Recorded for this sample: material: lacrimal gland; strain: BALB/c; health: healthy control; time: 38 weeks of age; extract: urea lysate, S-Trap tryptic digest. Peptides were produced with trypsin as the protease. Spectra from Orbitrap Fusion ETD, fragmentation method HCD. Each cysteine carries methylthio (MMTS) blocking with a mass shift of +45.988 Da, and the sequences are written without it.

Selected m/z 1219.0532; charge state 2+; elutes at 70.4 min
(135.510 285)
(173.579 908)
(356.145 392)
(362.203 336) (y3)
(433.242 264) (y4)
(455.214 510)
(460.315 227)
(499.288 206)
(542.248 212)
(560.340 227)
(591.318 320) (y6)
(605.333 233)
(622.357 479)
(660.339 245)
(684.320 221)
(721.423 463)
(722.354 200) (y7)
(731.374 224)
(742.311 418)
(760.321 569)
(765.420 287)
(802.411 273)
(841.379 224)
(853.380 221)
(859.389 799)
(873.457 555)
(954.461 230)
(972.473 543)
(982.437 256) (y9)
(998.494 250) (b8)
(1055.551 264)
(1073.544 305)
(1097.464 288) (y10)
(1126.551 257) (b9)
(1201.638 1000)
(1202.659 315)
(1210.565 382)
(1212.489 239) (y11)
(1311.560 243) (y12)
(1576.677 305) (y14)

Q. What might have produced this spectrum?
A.
#1 ILQDYVEHQVDDEMMSAASQK [0.99]

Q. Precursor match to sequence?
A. Calculated m/z 1219.0541 implies an error of -0.8 ppm.

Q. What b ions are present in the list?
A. b8 and b9.

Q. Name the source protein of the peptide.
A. Asparagine synthetase [glutamine-hydrolyzing] (Asns, Q61024), residues 484 to 504.